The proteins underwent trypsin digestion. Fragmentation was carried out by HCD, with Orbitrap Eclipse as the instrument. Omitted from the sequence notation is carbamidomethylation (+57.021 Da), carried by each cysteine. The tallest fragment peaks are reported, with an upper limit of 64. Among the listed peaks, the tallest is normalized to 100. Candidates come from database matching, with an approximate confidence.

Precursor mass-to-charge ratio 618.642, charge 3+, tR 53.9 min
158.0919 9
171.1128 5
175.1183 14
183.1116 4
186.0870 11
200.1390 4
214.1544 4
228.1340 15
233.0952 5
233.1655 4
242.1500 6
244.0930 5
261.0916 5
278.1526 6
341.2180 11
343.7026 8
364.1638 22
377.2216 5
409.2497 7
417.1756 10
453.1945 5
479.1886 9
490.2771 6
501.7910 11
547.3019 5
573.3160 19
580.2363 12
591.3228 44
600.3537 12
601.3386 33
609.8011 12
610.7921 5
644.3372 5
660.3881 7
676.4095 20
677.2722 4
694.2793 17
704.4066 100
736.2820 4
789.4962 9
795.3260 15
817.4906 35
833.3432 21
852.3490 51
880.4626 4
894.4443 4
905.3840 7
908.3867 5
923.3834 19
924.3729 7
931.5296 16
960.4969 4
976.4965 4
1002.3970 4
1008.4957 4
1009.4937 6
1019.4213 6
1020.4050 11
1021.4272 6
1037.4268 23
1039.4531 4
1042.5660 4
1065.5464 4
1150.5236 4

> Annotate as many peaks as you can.
158.0919 -> int NA-CO | 186.0870 -> int NA | 200.1390 -> int LN-CO | 228.1340 -> int LN | 341.2180 -> int ILN | 343.7026 -> b6-H2O++ | 364.1638 -> y3+ | 409.2497 -> b7++ | 453.1945 -> y9-H2O++ | 479.1886 -> y4+ | 490.2771 -> b4+ | 501.7910 -> b9++ | 573.3160 -> b5-H2O+ | 580.2363 -> y5+ | 591.3228 -> b5+ | 676.4095 -> a6+ | 694.2793 -> y6+ | 704.4066 -> b6+ | 789.4962 -> a7+ | 795.3260 -> y7+ | 817.4906 -> b7+ | 852.3490 -> y8+ | 905.3840 -> y9-H2O+ | 923.3834 -> y9+ | 931.5296 -> b8+ | 1019.4213 -> y10-H2O+ | 1020.4050 -> y10-NH3+ | 1037.4268 -> y10+ | 1042.5660 -> b10-NH3+ | 1150.5236 -> y11+

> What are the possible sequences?
RVYATILNAGTNTDGCK
Chance of being right: 0.99

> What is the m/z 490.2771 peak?
At m/z 490.2771 the ion is b4+, which denotes the first 4 residues (RVYA), charge 1+.

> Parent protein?
Fatty acid synthase (Fasn, G3GXD7), residues 241 to 257 (not unique: other genes encoding it, 1).

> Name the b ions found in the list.
b4, b5, b6, b7, b8 and b9.

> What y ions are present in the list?
y3, y4, y5, y6, y7, y8, y9, y10 and y11.